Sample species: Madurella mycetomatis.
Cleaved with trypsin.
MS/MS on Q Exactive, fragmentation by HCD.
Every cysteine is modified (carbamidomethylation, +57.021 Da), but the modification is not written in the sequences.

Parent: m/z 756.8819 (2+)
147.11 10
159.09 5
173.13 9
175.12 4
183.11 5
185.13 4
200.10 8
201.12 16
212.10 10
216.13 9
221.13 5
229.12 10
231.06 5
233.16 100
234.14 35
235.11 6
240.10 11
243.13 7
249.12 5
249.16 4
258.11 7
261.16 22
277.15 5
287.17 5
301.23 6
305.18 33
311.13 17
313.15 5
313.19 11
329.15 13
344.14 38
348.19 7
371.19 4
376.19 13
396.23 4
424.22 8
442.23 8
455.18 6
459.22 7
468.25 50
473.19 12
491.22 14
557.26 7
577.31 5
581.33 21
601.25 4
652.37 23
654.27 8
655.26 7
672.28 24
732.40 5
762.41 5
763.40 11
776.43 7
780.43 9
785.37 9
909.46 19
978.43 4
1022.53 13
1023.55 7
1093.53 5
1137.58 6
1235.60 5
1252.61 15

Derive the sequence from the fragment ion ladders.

For the precursor at m/z 756.8819 in charge state 2+, the neutral mass is 1511.749 Da.

Stepping through the y ions from the C-terminus, beginning from water plus a proton (19.018):
y1 147.11: +128.09 = K
y2 234.14: +87.03 = S
y3 305.18: +71.04 = A
y4 468.25: +163.07 = Y
y5 581.33: +113.08 = L/I
y6 652.37: +71.04 = A
y7 780.43: +128.06 = Q
y8 909.46: +129.03 = E
y10 1137.58: +228.12 = possibly D + L/I, or E + V
y11 1252.61: +115.03 = D
MH+ exceeds the last y ion by 260.15, corresponding to possibly F + L/I

b series, read from the N-terminus, beginning at a proton (1.007):
b2 261.16: +260.15 = possibly F + L/I
b3 376.19: +115.03 = D
b4 491.22: +115.03 = D

Joining the ladders at b 491.22 and y 909.46: 113.08 = L/I

These steps get as far as {260.15}DDLEQALYASK, leaving the gaps open. Mass does not tell L from I, so L stands for either.

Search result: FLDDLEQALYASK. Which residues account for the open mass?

- FL: calculated 260.152, observed 260.15
The peptide's calculated mass is 1511.751 Da.

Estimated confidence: confident, 99%
Fragment assignments: y1+ = 147.11, internal AL = 185.13, internal QA = 200.10, internal LD-CO = 201.12, y2-H2O+ = 216.13, internal LD = 229.12, internal DD = 231.06, a2+ = 233.16, y2+ = 234.14, internal YA = 235.11, internal EQ-H2O = 240.10, internal LE = 243.13, internal LY-CO = 249.16, internal EQ = 258.11, b2+ = 261.16, internal LY = 277.15, y3-H2O+ = 287.17, y3+ = 305.18, internal EQA-H2O = 311.13, internal QAL = 313.19, internal EQA = 329.15, internal LDD = 344.14, a3+ = 348.19, internal LEQ = 371.19, b3+ = 376.19, internal LEQA = 442.23, y4+ = 468.25, internal DDLE = 473.19, b4+ = 491.22, y5+ = 581.33, y6+ = 652.37, y7-NH3+ = 763.40, y7+ = 780.43, y8+ = 909.46, y10+ = 1137.58, y11+ = 1252.61